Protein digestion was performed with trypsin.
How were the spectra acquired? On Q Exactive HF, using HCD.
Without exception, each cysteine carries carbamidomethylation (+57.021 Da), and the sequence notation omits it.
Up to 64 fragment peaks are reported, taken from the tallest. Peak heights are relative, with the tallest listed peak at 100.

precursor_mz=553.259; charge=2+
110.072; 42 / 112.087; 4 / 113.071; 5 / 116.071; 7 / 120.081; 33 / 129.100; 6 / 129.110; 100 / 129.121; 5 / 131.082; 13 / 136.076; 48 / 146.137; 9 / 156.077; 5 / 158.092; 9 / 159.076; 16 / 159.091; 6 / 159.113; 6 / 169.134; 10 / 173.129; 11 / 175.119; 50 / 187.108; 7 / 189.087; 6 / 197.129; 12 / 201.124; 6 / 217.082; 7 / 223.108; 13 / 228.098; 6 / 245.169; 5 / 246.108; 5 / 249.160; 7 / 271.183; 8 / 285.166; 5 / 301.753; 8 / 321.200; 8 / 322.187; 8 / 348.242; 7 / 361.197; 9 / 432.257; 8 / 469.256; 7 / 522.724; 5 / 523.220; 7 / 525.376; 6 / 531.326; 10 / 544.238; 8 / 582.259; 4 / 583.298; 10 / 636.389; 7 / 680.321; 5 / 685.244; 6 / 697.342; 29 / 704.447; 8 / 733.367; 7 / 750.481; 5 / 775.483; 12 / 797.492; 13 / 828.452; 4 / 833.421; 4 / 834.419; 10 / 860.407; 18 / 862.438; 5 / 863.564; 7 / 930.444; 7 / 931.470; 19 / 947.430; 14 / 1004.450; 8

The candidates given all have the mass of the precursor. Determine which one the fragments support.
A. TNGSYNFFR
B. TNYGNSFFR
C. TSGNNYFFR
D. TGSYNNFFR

Choose D, TGSYNNFFR. Count of matched b and y ions: 6 for A, 4 for B, 7 for C and 11 for D.

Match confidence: 99%
Assignments:
| m/z | ion |
|---|---|
| 112.087 | imm. R-NH3 |
| 120.081 | imm. F |
| 131.082 | a2 |
| 136.076 | imm. Y |
| 158.092 | y1-NH3 |
| 159.076 | b2 |
| 175.119 | y1 |
| 228.098 | b3-H2O |
| 246.108 | b3 |
| 322.187 | y2 |
| 469.256 | y3 |
| 523.220 | b5 |
| 583.298 | y4 |
| 680.321 | y5-NH3 |
| 697.342 | y5 |
| 860.407 | y6 |
| 947.430 | y7 |
| 1004.450 | y8 |